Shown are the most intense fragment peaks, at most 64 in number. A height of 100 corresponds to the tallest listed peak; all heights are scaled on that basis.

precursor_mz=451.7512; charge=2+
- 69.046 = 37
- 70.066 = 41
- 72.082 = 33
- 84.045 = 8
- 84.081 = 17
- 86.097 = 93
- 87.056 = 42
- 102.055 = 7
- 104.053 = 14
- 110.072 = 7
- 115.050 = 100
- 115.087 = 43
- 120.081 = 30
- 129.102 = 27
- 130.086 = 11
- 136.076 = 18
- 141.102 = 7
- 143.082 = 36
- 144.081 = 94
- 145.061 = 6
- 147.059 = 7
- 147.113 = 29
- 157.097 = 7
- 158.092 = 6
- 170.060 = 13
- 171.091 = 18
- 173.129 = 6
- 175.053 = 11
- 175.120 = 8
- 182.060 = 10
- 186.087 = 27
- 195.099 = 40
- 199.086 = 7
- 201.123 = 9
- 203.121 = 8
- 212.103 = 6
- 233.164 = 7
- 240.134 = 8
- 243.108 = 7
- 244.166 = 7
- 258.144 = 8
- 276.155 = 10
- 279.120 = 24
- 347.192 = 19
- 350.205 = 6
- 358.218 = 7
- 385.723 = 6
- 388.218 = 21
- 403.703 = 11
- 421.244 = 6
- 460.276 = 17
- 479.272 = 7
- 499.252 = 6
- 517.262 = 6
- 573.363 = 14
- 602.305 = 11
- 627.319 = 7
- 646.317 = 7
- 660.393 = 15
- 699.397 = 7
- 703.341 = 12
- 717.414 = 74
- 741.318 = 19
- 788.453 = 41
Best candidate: [Carbamyl]-AAGSLLAEK
Confidence in the match: 0.99
Runners-up: none in contention
Mods: carbamylation on the N-terminus | Calculated monoisotopic mass: 901.4869 Da | Precursor error: +1.1 ppm | Bonds covered: 8 of 8 | From protein: Zinc finger protein 827 (ZNF827, Q17R98) | Precursor neutral mass: 901.488 Da
Matched peaks: {"immonium E-H2O": 84.045, "immonium K-NH3": 84.081, "immonium L/I": 86.097, "a1": 87.056, "immonium E": 102.055, "b1": 115.050, "y1-H2O": 129.102, "y1-NH3": 130.086, "internal-GS": 145.061, "y1": 147.113, "a2": 158.092, "internal-SL-CO": 173.129, "b2": 186.087, "internal-SL": 201.123, "b3": 243.108, "y2-H2O": 258.144, "y2": 276.155, "y3": 347.192, "y7-H2O²⁺": 350.205, "y8-H2O²⁺": 385.723, "y4": 460.276, "y5": 573.363, "y6": 660.393, "y7-H2O": 699.397, "y7": 717.414, "y8": 788.453}

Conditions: Organism(s): Homo sapiens. Sample conditions: strain: U2OS; treatment: hydroxyurea; time: 2 h; extract: His10-SUMO-2 conjugate purification (denaturing). The proteins had been digested by trypsin. Fragmentation by HCD.